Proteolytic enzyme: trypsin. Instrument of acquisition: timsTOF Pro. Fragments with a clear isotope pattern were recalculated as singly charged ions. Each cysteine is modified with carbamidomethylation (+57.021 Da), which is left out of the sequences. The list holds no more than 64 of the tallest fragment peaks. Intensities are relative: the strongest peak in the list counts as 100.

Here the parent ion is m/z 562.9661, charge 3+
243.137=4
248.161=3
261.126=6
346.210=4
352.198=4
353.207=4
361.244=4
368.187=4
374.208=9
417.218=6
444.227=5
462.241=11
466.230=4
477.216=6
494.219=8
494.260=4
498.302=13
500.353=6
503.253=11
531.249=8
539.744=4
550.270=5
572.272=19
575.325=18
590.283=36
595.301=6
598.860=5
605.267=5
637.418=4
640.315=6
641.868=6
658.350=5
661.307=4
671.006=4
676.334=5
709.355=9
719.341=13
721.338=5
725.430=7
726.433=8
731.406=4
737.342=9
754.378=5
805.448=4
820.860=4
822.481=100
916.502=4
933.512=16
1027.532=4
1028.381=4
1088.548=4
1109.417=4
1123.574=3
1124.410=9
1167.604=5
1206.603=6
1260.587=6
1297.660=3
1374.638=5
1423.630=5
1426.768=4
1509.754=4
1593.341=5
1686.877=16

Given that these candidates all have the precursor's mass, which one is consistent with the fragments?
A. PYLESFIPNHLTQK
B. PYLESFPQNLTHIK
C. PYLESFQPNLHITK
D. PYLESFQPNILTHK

C, that is, PYLESFQPNLHITK. Looking at matched b and y ions, we get 6 for A, 8 for B, 11 for C and 9 for D.

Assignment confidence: almost certain
Annotation: 248.161 = y2+, 361.244 = y3+, 498.302 = y4+, 725.430 = y6+, 822.481 = y7+, 1426.768 = y12+, 261.126 = b2+, 374.208 = b3+, 503.253 = b4+, 590.283 = b5+, 737.342 = b6+, 805.448 = y7-NH3+, 933.512 = y8-NH3+, 1167.604 = y10-NH3+, 572.272 = b5-H2O+, 719.341 = b6-H2O+, 346.210 = a3+, 709.355 = a6+, 1686.877 = p+, 352.198 = internal HIT